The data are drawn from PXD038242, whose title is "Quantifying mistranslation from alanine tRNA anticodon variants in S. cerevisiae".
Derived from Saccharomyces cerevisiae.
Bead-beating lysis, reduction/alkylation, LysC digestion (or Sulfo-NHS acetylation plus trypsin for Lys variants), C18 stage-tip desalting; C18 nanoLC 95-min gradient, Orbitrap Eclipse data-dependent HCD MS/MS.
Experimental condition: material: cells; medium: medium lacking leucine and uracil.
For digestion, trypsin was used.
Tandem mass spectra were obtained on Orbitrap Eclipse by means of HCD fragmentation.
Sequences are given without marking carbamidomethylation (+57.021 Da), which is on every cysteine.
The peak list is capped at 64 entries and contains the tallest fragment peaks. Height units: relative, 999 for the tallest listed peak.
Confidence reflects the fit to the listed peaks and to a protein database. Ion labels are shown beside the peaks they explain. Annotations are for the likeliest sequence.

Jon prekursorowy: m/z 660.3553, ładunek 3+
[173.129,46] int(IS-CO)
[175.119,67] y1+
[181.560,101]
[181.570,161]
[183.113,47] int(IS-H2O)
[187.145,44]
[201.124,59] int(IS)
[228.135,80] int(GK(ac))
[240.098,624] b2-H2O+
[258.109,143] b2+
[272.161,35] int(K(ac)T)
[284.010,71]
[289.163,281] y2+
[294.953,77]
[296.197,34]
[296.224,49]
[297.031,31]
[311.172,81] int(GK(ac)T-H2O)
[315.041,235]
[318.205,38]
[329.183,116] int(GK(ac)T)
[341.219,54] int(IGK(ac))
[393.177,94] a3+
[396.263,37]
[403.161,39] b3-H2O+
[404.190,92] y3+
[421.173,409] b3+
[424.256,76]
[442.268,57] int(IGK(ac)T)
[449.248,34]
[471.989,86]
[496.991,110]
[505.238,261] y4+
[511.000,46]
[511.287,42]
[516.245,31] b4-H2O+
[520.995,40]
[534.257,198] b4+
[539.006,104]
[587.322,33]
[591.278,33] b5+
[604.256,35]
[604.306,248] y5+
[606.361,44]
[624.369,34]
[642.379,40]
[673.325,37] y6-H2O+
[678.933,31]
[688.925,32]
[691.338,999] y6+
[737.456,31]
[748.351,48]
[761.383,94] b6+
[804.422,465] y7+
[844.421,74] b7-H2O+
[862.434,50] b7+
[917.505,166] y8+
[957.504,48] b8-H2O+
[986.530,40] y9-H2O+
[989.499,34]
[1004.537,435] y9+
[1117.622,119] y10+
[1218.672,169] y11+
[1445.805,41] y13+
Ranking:
* (ac)-SQYIGK(ac)TISLISVTDNR - 0.99
Elemental formula: C86H143N23O30
Monoisotopic mass: 1978.0371 Da
Matched intensity: 77%
Bond coverage: 15 of 16
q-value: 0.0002
Species: Saccharomyces cerevisiae
Observed mass: 1978.044 Da
Order not fixed by the main ion series: S1-Q2